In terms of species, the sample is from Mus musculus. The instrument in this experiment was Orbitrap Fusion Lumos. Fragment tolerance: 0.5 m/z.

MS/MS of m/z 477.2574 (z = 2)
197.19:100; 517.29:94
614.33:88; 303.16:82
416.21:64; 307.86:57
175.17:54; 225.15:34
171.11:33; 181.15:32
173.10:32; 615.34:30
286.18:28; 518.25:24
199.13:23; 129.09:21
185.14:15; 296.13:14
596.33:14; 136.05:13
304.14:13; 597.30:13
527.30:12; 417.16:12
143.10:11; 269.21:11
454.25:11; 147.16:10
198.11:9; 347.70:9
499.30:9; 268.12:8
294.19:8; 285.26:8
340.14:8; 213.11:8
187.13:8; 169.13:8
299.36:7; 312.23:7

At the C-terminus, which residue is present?
Residue: arginine (R).

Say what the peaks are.
y1 at 175.17, y2 at 303.16, y3 at 416.21, y4 at 517.29, y5 at 614.33, y5++ at 307.86, b2 at 225.15, b3 at 340.14, y2-NH3 at 286.18, y4-H2O at 499.30, y5-H2O at 596.33, a2 at 197.19, a3 at 312.23, y3 iso1 at 417.16, y4 iso1 at 518.25, y5 iso1 at 615.34

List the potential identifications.
(pyro)-QIDPTIQR
Probability: 99%

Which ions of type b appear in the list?
b2 and b3.

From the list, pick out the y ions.
y1, y2, y3, y4 and y5.

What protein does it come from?
Keratin, type II cytoskeletal 75 (Krt75, Q8BGZ7), residues 138 to 145 (shared; other genes: 3).

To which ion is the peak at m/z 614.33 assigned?
m/z 614.33 corresponds to y5, i.e. the last 5 residues (PTIQR), charge 1+.